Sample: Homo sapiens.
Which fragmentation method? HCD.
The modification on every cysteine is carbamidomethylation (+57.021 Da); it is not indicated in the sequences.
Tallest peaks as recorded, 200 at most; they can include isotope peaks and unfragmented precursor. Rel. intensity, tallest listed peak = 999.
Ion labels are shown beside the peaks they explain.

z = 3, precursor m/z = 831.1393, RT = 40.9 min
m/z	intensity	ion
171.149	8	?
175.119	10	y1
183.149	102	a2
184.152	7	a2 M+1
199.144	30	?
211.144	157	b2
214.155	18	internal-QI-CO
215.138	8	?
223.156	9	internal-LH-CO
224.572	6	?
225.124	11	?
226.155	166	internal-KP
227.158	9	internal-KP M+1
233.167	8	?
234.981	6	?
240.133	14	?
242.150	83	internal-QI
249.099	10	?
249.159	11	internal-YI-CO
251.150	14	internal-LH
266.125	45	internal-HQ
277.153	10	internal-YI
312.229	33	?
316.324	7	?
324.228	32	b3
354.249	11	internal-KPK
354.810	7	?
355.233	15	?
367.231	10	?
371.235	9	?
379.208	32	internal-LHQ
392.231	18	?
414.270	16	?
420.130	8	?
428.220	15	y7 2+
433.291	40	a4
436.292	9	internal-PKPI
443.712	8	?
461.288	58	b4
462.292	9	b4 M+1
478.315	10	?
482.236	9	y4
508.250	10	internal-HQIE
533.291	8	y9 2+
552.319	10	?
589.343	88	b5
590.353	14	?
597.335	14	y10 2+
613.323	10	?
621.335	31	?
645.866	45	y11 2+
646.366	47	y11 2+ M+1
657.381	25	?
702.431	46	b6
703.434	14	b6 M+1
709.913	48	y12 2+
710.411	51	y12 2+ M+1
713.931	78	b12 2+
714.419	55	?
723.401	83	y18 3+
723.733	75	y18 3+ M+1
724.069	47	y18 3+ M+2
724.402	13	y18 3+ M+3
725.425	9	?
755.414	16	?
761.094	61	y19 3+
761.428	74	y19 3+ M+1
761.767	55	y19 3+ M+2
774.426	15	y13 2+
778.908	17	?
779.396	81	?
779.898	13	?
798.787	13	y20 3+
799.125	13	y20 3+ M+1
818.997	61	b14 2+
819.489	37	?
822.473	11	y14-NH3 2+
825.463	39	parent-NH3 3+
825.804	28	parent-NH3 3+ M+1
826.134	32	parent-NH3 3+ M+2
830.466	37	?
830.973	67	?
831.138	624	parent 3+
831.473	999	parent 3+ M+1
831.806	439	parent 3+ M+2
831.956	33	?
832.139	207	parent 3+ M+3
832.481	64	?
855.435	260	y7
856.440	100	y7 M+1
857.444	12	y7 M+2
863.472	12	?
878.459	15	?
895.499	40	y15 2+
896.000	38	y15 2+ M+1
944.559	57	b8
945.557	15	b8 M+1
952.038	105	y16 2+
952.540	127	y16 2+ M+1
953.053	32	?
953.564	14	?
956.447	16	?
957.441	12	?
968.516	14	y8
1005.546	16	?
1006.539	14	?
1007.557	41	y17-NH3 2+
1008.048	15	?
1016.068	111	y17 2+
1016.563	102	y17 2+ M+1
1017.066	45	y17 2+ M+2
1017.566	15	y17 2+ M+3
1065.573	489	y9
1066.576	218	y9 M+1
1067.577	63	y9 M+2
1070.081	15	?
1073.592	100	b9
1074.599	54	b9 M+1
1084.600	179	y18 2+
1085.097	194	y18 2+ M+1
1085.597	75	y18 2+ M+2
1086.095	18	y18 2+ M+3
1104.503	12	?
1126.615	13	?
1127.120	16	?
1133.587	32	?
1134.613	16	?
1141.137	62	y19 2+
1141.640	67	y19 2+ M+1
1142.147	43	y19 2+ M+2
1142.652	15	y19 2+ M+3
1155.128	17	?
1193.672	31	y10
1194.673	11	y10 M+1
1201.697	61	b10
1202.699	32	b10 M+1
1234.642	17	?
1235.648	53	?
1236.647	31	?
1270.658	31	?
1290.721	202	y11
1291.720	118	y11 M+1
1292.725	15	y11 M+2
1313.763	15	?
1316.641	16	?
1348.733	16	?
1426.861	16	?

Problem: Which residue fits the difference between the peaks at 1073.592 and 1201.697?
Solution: The residue mass of lysine (K) is 128.095, which matches the gap of 128.105.

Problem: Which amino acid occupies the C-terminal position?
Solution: It is arginine (R).

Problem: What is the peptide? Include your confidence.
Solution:
1) PLLHQIELEKPKPIPYIYGSR, near certain